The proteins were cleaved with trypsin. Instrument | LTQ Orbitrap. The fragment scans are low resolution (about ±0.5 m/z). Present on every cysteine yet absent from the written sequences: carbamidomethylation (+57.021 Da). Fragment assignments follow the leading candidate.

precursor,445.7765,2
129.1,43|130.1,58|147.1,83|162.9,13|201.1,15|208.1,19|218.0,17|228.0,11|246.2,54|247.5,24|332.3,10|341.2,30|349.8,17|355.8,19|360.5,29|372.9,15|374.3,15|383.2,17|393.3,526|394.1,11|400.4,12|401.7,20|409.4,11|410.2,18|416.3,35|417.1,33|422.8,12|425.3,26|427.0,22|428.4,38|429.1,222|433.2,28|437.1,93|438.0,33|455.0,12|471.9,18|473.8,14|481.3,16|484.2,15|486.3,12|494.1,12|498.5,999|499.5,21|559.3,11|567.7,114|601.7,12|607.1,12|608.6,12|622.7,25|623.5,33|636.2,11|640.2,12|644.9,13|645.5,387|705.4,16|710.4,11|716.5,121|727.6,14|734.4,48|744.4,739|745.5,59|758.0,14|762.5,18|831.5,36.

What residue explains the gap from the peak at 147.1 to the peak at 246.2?
The interval measures 99.1 and matches valine (V), residue mass 99.1.

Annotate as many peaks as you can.
147.1 y1, 246.2 y2, 393.3 y3, 734.4 y6, 498.5 b4, 645.5 b5, 744.4 b6, 130.1 y1-NH3, 716.5 y6-H2O or a6, 437.1 precursor-H2O²⁺, 394.1 y3+i, 499.5 b4+i, 745.5 b6+i

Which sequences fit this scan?
RLLDFVK
Reliability: 95%

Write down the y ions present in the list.
y1, y2, y3 and y6.

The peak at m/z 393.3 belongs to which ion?
m/z 393.3, ion y3, the last 3 residues (FVK), charge 1+.